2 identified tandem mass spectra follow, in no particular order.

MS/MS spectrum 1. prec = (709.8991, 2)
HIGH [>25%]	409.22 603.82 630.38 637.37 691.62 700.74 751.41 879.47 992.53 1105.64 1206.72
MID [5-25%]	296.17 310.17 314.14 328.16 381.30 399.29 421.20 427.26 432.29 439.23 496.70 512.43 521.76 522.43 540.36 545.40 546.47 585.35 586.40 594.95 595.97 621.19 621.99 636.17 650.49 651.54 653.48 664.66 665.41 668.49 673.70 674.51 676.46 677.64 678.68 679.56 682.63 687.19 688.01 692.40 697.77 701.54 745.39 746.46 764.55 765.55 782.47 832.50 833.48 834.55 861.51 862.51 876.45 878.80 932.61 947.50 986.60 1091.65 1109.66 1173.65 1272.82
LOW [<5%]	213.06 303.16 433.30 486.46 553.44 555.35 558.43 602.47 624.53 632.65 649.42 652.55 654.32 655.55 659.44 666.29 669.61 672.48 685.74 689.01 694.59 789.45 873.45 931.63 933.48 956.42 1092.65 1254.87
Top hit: IVTIIQNPTQ(deam)YK
Probability correct: 98%
Other candidates: none close
Assignments:
ion	m/z
b3-H2O	296.17
y2	310.17
b3	314.14
a4	399.29
b4-H2O	409.22
y3-H2O	421.20
b4	427.26
y3	439.23
y8++	496.70
a5	512.43
b5-H2O	522.43
y4 or b5	540.36
y10-H2O++	594.95
y10++	603.82
y5	637.37
b6-H2O	650.49
b6	668.49
b6 isotope	669.61
precursor-H2O++	700.74
y6	751.41
b7-H2O	764.55
b7-NH3	765.55
b7	782.47
b8-NH3	862.51
y7	879.47
y8	992.53
b10-H2O	1091.65
y9	1105.64
b10	1109.66
y10	1206.72
b11	1272.82

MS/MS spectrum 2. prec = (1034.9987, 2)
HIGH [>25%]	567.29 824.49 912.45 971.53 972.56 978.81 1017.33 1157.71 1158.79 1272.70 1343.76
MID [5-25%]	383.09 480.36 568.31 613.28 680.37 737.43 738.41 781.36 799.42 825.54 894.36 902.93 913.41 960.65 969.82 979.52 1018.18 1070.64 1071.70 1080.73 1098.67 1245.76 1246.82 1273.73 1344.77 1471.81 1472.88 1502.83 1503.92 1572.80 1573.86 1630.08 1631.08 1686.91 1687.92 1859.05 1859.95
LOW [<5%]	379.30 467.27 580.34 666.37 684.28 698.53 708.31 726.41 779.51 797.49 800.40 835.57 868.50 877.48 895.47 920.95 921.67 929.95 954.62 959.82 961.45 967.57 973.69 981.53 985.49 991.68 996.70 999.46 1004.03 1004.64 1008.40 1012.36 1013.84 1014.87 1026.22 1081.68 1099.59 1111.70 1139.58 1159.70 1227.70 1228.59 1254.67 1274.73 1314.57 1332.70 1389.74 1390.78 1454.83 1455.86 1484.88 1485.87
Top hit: LPGDGGTQADSVFSGISTFGR
Probability correct: 99%
Other candidates: none close
Assignments:
ion	m/z
y3	379.30
y4	480.36
y5	567.29
y5 isotope	568.31
b7-H2O	580.34
y6	680.37
b8-H2O	708.31
b8	726.41
y7	737.43
y7 isotope	738.41
b9-H2O	779.51
b9	797.49
y8	824.49
y8 isotope	825.54
b10-H2O	894.36
b10	912.45
b10 isotope	913.41
y19++	929.95
y9-NH3	954.62
y9	971.53
y9 isotope	972.56
y20++	978.81
b11-H2O	981.53
b11	999.46
y10	1070.64
y10 isotope	1071.70
b12	1098.67
b12 isotope	1099.59
y11-H2O	1139.58
y11	1157.71
y11 isotope	1158.79
b13-H2O	1227.70
b13	1245.76
b13 isotope	1246.82
y12-H2O	1254.67
y12	1272.70
y12 isotope	1273.73
b14-H2O	1314.57
b14	1332.70
y13	1343.76
y13 isotope	1344.77
b15	1389.74
b15 isotope	1390.78
y14-NH3	1454.83
y14-NH3 isotope	1455.86
y14	1471.81
y14 isotope	1472.88
b16	1502.83
b16 isotope	1503.92
y15	1572.80
y15 isotope	1573.86
y17	1686.91
y17 isotope	1687.92
y19	1859.05
y19 isotope	1859.95

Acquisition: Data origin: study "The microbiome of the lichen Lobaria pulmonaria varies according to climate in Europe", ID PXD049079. Cleaned lichen thalli (300 mg) were shock-frozen and proteins extracted. Proteins were separated by SDS-PAGE, and 15 bands were excised and trypsin-digested. Peptides were analysed by LC-MS/MS on an LTQ Orbitrap Elite in technical triplicate. Recorded for this sample: organism: Lobaria pulmonaria; material: lichen thallus; extract: SDS-PAGE gel band tryptic digest. The protease used was trypsin. Spectra were acquired by CID fragmentation; the instrument was LTQ Orbitrap Elite. Low-resolution MS/MS; allow 0.5 m/z on fragment masses.